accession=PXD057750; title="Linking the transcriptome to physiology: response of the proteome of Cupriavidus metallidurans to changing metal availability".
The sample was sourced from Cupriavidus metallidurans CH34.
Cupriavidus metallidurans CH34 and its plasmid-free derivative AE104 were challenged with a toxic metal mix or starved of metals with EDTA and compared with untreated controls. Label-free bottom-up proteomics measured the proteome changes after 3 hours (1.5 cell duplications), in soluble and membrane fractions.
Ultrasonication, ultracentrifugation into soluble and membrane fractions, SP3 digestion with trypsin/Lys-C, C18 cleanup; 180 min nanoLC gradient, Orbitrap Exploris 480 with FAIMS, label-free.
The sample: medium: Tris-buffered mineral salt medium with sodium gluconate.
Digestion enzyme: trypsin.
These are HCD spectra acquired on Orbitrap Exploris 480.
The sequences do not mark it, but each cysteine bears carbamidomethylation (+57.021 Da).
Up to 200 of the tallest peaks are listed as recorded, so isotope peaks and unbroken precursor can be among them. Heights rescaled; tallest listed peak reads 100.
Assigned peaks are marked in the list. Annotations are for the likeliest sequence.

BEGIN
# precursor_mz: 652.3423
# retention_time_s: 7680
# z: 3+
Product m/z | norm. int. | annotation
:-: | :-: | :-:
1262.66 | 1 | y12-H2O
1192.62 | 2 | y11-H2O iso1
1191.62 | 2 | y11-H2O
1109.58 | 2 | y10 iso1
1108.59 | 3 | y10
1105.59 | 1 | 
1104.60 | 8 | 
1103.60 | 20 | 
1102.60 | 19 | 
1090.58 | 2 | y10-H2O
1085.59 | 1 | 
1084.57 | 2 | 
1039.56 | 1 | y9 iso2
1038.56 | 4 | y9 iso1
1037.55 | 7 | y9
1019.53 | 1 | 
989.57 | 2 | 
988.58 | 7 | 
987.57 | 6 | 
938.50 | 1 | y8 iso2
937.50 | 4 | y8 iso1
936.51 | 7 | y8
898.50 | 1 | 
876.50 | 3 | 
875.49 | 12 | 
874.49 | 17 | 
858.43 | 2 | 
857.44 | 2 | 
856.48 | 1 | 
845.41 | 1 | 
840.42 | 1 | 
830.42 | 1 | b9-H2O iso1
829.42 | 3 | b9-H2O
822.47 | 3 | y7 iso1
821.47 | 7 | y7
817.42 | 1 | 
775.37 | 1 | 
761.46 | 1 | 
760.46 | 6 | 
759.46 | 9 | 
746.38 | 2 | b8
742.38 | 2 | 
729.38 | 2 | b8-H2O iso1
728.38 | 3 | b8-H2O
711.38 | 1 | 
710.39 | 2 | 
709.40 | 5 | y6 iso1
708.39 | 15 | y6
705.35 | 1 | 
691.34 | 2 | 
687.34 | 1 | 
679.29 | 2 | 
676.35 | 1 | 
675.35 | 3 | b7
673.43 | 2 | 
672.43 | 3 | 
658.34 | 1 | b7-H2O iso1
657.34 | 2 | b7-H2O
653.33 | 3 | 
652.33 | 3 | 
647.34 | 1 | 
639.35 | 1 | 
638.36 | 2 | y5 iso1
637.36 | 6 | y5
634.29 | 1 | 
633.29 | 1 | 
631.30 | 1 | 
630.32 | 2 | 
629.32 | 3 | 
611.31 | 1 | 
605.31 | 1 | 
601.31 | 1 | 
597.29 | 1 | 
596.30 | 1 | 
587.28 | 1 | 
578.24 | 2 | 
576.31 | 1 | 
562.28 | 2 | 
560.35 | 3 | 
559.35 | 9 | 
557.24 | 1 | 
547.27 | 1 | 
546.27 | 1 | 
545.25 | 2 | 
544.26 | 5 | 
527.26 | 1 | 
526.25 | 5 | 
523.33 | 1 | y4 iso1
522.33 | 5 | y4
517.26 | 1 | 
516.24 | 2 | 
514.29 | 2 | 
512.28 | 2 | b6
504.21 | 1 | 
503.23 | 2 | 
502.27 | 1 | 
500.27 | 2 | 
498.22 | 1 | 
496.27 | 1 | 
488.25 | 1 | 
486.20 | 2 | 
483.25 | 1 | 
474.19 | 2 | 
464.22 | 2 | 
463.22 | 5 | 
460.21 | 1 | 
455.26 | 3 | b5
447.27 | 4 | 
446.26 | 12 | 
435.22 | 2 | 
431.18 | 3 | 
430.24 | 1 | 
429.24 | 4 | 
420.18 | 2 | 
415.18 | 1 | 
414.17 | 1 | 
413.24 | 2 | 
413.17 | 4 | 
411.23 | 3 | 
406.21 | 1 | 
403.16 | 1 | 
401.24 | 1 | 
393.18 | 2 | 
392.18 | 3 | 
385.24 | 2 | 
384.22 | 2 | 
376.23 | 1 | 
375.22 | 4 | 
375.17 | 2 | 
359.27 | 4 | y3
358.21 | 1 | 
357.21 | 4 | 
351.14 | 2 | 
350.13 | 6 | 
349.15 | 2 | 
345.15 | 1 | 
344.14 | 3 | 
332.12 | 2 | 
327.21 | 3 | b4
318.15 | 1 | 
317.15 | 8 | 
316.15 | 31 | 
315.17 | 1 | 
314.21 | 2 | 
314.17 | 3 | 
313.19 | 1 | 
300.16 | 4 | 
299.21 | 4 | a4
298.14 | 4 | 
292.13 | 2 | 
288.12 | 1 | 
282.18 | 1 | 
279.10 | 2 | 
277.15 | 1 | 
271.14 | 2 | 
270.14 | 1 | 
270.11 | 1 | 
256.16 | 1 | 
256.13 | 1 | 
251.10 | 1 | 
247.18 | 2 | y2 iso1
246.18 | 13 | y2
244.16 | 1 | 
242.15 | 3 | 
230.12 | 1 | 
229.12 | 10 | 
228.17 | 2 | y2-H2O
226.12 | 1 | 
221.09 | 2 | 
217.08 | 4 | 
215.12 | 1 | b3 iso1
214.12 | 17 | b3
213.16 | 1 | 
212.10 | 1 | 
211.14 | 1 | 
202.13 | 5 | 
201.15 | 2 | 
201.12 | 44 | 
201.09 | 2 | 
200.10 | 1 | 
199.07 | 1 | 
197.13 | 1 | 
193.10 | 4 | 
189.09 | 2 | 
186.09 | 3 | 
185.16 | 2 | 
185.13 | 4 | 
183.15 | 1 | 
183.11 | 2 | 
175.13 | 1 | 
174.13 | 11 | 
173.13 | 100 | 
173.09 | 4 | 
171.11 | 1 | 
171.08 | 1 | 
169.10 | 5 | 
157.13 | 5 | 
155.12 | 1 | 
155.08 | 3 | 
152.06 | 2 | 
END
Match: AAALQGYATATDLADYLVK
Estimated probability: 99%
Calculated monoisotopic mass: 1954.0048 Da
Precursor mass error: +0.2 ppm
Intensity explained: 19%
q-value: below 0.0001
Protein: Argininosuccinate lyase (argH, Q1LJQ2)
Residues: 365-383
Species: Cupriavidus metallidurans
Measured neutral mass: 1954.005 Da
Residues whose order the peaks leave open: V18-K19
Likely also present: SLDLDSIIAEVK (2+, m/z 651.86): 201.12 b2; 316.15 b3; 375.22 y3; 429.24 b4; 446.26 y4; 544.26 b5; 559.35 y5; 631.30 b6; 672.43 y6; 759.46 y7; 874.49 y8; 987.57 y9; 1102.60 y10